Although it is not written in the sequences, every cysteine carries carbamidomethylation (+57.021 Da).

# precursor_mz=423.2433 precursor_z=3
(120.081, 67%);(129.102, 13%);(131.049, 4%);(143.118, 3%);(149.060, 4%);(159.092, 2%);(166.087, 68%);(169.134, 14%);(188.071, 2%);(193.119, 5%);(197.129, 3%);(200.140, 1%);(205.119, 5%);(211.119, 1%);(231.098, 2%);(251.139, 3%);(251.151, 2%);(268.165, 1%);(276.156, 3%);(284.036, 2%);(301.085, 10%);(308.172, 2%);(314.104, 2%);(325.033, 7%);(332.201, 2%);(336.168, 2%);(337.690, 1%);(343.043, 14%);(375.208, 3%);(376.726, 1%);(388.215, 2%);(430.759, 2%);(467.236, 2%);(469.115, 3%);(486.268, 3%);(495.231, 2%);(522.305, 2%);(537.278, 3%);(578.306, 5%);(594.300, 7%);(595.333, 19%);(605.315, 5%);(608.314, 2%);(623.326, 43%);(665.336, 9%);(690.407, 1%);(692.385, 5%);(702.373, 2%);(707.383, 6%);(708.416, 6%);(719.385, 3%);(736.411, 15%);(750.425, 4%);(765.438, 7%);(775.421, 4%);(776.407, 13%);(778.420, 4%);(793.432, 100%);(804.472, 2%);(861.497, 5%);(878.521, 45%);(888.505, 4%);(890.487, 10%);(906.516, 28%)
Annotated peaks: [(793.432, "b8"), (166.087, "y1"), (120.081, "b3-H2O 2+"), (878.521, "a9"), (623.326, "b6"), (906.516, "b9"), (595.333, "a6"), (736.411, "b7"), (169.134, "internal PV-CO"), (776.407, "b8-NH3"), (765.438, "a8"), (708.416, "a7"), (605.315, "b6-H2O"), (888.505, "b9-H2O"), (775.421, "b8-H2O"), (197.129, "internal PV"), (719.385, "b7-NH3"), (486.268, "b5"), (388.215, "b8-H2O 2+"), (251.151, "internal HL"), (308.172, "internal HLG"), (268.165, "internal GLP"), (200.140, "b2")]
Leading candidate: KAGQTHLGLPVF
Confidence: confident
Also possible: none found
Mods: none; Formula: C59H94N16O15; Calculated mass: 1266.7085 Da; Share of listed intensity explained: 73%; Protein's organism: Caenorhabditis elegans; Cleavage: one end was not made by the enzyme; Order taken from the database: K1-A2, G3-T5, P10-V11

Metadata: Derived from Caenorhabditis elegans. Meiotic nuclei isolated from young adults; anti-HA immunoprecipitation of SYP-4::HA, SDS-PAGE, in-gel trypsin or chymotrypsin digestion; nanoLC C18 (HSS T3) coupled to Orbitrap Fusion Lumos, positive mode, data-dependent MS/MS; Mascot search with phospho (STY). Sample conditions: strain: syp-4::ha(ie29); gfp::cosa-1(meIs8); genotype: HA-tagged SYP-4, GFP-tagged COSA-1; material: meiotic nuclei from germline; time: young adult (48 hours after L1); medium: peptone-enriched nematode growth medium with E. coli OP50; treatment: bait: anti-HA antibody (SYP-4::HA); extract: anti-HA immunoprecipitation, in-gel digestion. Digest: chymotrypsin.